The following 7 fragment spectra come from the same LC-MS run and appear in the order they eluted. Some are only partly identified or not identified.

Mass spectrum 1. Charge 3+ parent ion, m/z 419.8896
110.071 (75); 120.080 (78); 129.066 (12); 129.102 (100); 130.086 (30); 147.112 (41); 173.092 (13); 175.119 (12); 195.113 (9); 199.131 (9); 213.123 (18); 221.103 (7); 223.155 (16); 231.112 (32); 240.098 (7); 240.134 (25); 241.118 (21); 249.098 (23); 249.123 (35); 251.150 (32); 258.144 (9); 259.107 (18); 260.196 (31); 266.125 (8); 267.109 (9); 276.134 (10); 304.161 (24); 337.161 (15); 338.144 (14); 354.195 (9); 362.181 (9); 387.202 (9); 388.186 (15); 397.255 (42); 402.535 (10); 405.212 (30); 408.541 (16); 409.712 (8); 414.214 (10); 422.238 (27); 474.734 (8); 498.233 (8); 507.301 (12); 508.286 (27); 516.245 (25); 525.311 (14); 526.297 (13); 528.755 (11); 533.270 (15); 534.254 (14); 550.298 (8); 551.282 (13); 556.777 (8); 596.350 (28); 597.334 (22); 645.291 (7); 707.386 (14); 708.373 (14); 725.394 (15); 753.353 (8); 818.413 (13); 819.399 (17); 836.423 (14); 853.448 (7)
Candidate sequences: {"KEFQQ[Deamidated]AQHLK": 0.85, "KEFQQAQ[Deamidated]HLK": 0.10}
Localization is not certain.
Modified residues: deamidation on Q5 | Precursor mass error: -3.5 ppm
What each peak is, taking the likeliest candidate: [(110.071, "H immonium"), (120.080, "F immonium"), (129.102, "y1-H2O"), (130.086, "y1-NH3"), (147.112, "y1"), (199.131, "y3++"), (223.155, "internal-HL-CO"), (240.134, "b2-H2O"), (241.118, "b2-NH3"), (251.150, "internal-HL"), (258.144, "b2"), (260.196, "y2"), (266.125, "internal-QH"), (276.134, "internal-FQ"), (337.161, "internal-AQH"), (387.202, "b3-H2O"), (388.186, "b3-NH3"), (397.255, "y3"), (405.212, "b3"), (414.214, "precursor-NH3+++"), (507.301, "y4-H2O"), (508.286, "y4-NH3"), (516.245, "b4-NH3"), (525.311, "y4"), (533.270, "b4"), (556.777, "y9-NH3++"), (596.350, "y5"), (645.291, "b5-NH3"), (708.373, "y6-NH3"), (725.394, "y6"), (836.423, "y7-NH3"), (853.448, "y7")]

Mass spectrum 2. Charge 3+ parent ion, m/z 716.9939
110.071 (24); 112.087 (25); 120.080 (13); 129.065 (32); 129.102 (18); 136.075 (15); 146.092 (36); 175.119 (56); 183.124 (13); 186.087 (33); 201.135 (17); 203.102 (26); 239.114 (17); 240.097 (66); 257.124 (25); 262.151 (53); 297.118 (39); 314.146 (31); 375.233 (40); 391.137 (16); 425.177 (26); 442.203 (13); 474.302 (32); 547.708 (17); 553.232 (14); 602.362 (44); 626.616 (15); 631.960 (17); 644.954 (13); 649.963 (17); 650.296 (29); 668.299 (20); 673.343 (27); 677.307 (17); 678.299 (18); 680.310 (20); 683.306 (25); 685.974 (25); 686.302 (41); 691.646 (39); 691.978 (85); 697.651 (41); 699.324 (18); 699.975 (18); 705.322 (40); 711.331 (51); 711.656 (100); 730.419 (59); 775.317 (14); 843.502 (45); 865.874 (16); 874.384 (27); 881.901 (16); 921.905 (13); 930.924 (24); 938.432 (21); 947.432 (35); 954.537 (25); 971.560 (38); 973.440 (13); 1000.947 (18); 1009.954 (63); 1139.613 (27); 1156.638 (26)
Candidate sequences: {"QQQGQQM[Oxidation]Q[Deamidated]GQ[Deamidated]QMQQVISR": 0.30, "QQQGQQM[Oxidation]QGQ[Deamidated]Q[Deamidated]MQQVISR": 0.20, "QQQGQQM[Oxidation]Q[Deamidated]GQQ[Deamidated]MQQVISR": 0.15, "none of these": 0.35}
Localization is not certain.
What each peak is, taking the likeliest candidate: [(112.087, "R-NH3 immonium"), (175.119, "y1"), (239.114, "b2-H2O"), (240.097, "b2-NH3"), (257.124, "b2"), (262.151, "y2"), (314.146, "internal-QQG"), (375.233, "y3"), (425.177, "b4-NH3"), (442.203, "b4"), (474.302, "y4"), (553.232, "b5-NH3"), (602.362, "y5"), (680.310, "b6-H2O"), (730.419, "y6"), (874.384, "y15-NH3++")]

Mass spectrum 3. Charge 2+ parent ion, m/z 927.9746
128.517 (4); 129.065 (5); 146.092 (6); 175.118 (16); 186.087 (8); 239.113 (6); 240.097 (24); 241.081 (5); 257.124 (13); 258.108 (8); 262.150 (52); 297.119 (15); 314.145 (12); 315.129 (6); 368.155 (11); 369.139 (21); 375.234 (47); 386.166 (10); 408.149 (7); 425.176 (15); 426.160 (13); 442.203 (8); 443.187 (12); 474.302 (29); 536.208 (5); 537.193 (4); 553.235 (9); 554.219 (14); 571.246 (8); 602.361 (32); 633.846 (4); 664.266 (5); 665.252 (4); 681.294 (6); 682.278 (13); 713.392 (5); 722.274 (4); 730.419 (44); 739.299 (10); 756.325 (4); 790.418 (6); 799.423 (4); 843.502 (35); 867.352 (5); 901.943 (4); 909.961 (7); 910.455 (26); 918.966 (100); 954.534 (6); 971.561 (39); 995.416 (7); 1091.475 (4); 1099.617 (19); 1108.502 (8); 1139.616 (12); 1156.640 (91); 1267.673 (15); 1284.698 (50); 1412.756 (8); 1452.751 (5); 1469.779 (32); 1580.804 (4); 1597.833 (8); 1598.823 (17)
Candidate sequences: {"QQ[Deamidated]QGQQGQQLQQVISR": 0.60, "QQQ[Deamidated]GQQGQQLQQVISR": 0.40}
Localization is not certain.
What each peak is, taking the likeliest candidate: [(175.118, "y1"), (186.087, "internal-QG"), (240.097, "b2-H2O"), (241.081, "b2-NH3"), (257.124, "internal-QQ"), (258.108, "b2"), (262.150, "y2"), (314.145, "internal-QGQ"), (315.129, "internal-Q[Deamidated]QG"), (368.155, "b3-H2O"), (369.139, "b3-NH3"), (375.234, "y3"), (386.166, "b3"), (425.176, "b4-H2O"), (426.160, "b4-NH3"), (442.203, "internal-QGQQ"), (443.187, "b4"), (474.302, "y4"), (553.235, "b5-H2O"), (554.219, "b5-NH3"), (571.246, "b5"), (602.361, "y5"), (633.846, "y11-H2O++"), (681.294, "b6-H2O"), (682.278, "b6-NH3"), (713.392, "y6-NH3"), (730.419, "y6"), (739.299, "b7-NH3"), (756.325, "b7"), (790.418, "y14-H2O++"), (799.423, "y14++"), (843.502, "y7"), (867.352, "b8-NH3"), (918.966, "precursor-H2O++"), (954.534, "y8-NH3"), (971.561, "y8"), (995.416, "b9-NH3"), (1099.617, "y9"), (1108.502, "b10-NH3"), (1139.616, "y10-NH3"), (1156.640, "y10"), (1267.673, "y11-NH3"), (1284.698, "y11"), (1412.756, "y12"), (1452.751, "y13-NH3"), (1469.779, "y13"), (1580.804, "y14-NH3"), (1597.833, "y14")]

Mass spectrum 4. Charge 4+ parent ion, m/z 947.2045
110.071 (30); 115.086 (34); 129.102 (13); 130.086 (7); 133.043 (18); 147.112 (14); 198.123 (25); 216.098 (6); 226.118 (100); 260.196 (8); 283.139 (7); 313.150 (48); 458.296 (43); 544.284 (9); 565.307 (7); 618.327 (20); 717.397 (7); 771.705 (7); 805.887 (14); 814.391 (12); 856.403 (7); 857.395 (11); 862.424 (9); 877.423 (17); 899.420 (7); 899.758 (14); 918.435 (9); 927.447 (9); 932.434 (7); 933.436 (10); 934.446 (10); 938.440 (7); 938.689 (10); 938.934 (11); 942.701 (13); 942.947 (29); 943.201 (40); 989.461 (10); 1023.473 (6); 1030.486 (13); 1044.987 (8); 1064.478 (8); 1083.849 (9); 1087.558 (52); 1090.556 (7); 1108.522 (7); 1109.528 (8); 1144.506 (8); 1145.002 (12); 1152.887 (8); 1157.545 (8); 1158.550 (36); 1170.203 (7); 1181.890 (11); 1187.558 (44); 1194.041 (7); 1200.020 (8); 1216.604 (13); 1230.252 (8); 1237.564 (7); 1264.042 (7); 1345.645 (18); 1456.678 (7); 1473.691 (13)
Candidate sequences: {"PQSPQQRPPLLQQC[Carbamidomethyl]C[Carbamidomethyl]N[Deamidated]ELHQEEPLC[Carbamidomethyl]VC[Carbamidomethyl]PTLK": 0.50, "PQSPQQRPPLLQQC[Carbamidomethyl]C[Carbamidomethyl]NELHQEEPLC[Carbamidomethyl]VC[Carbamidomethyl]PTLK picked at isotope +1": 0.40}
A deamidated peptide is hard to tell from a heavier isotope of the unmodified one.
What each peak is, taking the likeliest candidate: [(110.071, "H immonium"), (129.102, "y1-H2O"), (130.086, "y1-NH3"), (133.043, "C(cam) immonium"), (147.112, "y1"), (198.123, "a2"), (216.098, "internal-QS"), (226.118, "b2"), (260.196, "y2"), (313.150, "b3"), (458.296, "y4"), (544.284, "y9++"), (565.307, "b10++"), (618.327, "y5"), (717.397, "y6"), (771.705, "b19+++"), (805.887, "y13++"), (814.391, "b20+++"), (857.395, "b21+++"), (862.424, "y14++"), (877.423, "y7"), (918.435, "y15-NH3++"), (942.701, "precursor-H2O++++"), (942.947, "precursor-NH3++++"), (943.201, "precursor-NH3++++ isotope"), (1064.478, "y17++"), (1087.558, "y9"), (1158.550, "y28+++"), (1187.558, "y29+++"), (1216.604, "y10"), (1230.252, "y30+++"), (1264.042, "y20-NH3++"), (1345.645, "y11"), (1456.678, "y12-NH3"), (1473.691, "y12")]

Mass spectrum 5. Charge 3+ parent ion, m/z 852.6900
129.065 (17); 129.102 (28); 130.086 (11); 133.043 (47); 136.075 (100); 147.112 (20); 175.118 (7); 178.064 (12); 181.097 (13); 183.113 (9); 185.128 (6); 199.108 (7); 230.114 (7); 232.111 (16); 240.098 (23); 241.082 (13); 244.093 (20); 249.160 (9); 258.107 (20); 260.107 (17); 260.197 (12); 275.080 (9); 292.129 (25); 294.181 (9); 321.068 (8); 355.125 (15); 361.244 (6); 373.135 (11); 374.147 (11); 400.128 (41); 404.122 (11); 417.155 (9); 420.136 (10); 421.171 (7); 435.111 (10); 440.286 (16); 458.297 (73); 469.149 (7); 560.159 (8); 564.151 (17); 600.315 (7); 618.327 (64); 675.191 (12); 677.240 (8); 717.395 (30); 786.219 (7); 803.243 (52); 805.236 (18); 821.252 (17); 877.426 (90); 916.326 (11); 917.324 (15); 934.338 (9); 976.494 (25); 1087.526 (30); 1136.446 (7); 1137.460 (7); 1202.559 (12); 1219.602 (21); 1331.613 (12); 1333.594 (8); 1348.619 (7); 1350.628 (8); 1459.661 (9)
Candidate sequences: unassigned

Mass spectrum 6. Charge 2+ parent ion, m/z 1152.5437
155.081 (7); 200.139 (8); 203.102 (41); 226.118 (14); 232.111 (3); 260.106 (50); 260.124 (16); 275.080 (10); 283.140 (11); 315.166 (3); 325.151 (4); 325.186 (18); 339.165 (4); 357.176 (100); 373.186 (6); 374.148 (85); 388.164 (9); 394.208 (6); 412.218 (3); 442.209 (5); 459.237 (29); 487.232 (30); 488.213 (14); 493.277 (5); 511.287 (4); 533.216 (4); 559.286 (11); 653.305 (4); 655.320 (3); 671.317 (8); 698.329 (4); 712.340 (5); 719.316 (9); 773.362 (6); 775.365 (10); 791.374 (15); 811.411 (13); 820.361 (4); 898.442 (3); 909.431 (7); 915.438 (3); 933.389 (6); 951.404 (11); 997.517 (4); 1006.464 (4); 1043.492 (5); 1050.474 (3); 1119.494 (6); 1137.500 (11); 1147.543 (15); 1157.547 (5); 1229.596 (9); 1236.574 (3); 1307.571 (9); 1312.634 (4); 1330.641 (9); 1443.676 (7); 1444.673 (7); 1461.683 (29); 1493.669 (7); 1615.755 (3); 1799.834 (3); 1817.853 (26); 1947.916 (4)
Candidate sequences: {"VC[Carbamidomethyl]NIPQVSVC[Carbamidomethyl]PFQK[Carboxymethyl]TMPGPS": 0.75, "none of these": 0.25}
What each peak is: [(155.081, "internal-PG"), (203.102, "y2"), (226.118, "internal-PQ"), (232.111, "a2"), (260.106, "b2"), (260.124, "y3"), (275.080, "internal-C[Carbamidomethyl]N"), (315.166, "internal-QK[Carboxymethyl]"), (325.186, "internal-NIP"), (339.165, "y4-H2O"), (357.176, "y4"), (373.186, "internal-PFQ"), (374.148, "b3"), (388.164, "internal-C[Carbamidomethyl]NI"), (412.218, "internal-PQVS"), (459.237, "a4"), (487.232, "b4"), (488.213, "y5"), (511.287, "internal-PQVSV"), (533.216, "internal-C[Carbamidomethyl]PFQ"), (559.286, "internal-PFQK[Carboxymethyl]"), (671.317, "internal-PQVSVC[Carbamidomethyl]"), (712.340, "b6"), (775.365, "y7"), (791.374, "internal-PFQK[Carboxymethyl]TM"), (811.411, "b7"), (898.442, "b8"), (909.431, "y16++"), (997.517, "b9"), (1147.543, "y10"), (1157.547, "b10"), (1236.574, "b11-H2O"), (1307.571, "y11"), (1493.669, "y13"), (1799.834, "b15-NH3"), (1817.853, "y16"), (1947.916, "b16")]

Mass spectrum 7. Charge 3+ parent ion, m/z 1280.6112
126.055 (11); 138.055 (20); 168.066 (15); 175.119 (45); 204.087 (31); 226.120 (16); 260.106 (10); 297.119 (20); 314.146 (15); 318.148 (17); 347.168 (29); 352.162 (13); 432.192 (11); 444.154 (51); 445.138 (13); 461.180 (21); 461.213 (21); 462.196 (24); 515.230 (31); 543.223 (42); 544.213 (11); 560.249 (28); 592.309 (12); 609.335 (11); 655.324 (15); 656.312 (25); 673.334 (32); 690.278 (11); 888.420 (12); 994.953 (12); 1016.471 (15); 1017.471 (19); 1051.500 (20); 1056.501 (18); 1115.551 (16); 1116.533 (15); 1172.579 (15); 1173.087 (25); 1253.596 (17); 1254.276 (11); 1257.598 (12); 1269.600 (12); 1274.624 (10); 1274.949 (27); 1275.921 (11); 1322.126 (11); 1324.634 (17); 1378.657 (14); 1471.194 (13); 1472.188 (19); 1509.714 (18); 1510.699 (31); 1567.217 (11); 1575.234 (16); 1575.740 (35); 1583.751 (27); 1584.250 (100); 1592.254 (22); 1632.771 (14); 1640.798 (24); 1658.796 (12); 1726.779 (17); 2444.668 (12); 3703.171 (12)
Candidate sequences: {"QNAM[Oxidation]VLPQWNANANAVLYVTDGEAHVQ[Deamidated]VVNDNGDR": 0.95}
Modified residues: oxidation on M4 and deamidation on Q27 | Precursor mass error: +3.9 ppm
What each peak is: [(175.119, "y1"), (226.120, "internal-PQ"), (297.119, "b3-NH3"), (314.146, "b3"), (318.148, "internal-AM[Oxidation]V"), (347.168, "y3"), (432.192, "internal-NAM[Oxidation]V"), (444.154, "b4-NH3"), (461.180, "b4"), (461.213, "y4"), (543.223, "b5-NH3"), (560.249, "b5"), (609.335, "b6-CH4SO"), (655.324, "b6-H2O"), (656.312, "b6-NH3"), (673.334, "b6"), (690.278, "y6"), (888.420, "y8"), (994.953, "y18++"), (1017.471, "y9"), (1051.500, "y19++"), (1116.533, "y10"), (1253.596, "y11"), (1269.600, "b11"), (1274.624, "precursor-H2O+++"), (1274.949, "precursor-NH3+++"), (1324.634, "y12"), (1378.657, "y26++"), (1510.699, "y14"), (1575.234, "y29-H2O++"), (1575.740, "b29++"), (1584.250, "y29++"), (1632.771, "b30++"), (1640.798, "y30++"), (1726.779, "y16")]

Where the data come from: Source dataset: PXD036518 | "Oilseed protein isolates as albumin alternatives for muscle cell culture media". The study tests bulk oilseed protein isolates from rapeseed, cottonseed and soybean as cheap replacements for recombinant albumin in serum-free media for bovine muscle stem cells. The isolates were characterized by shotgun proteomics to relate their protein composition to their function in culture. Conditions of this sample: organism: Brassica napus; material: rapeseed protein isolate; extract: alkaline extraction, acid precipitation, soluble at pH 7.2, ultrafiltration 3 kDa. The proteins underwent trypsin digestion. These are HCD spectra acquired on Orbitrap Exploris 480.